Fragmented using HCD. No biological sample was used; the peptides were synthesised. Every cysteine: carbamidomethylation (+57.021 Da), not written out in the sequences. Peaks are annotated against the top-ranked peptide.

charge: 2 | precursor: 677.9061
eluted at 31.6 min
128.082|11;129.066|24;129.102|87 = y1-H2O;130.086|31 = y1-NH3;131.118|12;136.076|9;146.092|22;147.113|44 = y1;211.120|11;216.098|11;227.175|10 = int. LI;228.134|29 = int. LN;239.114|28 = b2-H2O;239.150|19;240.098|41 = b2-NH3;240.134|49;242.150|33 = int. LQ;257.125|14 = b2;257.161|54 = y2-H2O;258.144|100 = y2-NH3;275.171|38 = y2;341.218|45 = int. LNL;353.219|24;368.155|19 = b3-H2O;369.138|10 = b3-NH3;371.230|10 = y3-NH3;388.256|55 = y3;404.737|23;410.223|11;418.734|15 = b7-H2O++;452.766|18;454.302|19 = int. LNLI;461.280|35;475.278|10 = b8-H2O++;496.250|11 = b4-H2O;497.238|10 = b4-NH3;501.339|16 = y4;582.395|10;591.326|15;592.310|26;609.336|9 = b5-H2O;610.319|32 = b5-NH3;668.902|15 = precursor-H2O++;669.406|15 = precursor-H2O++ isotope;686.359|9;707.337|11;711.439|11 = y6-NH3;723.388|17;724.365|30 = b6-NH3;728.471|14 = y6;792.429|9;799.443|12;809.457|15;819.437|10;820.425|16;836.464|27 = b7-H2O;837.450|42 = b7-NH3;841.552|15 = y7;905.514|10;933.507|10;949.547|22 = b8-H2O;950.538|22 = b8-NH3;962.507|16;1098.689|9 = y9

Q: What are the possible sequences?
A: QQEKLNLILQK
Confidence: near certain

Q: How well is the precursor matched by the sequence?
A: Theory gives m/z 677.9063; the error is then -0.3 ppm.

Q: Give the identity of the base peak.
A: The ion y2-NH3 gives the peak at m/z 258.144; it corresponds to the last 2 residues (QK), charge 1+ after loss of ammonia.

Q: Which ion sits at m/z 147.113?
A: m/z 147.113 is y1: the last residue (K), charge 1+.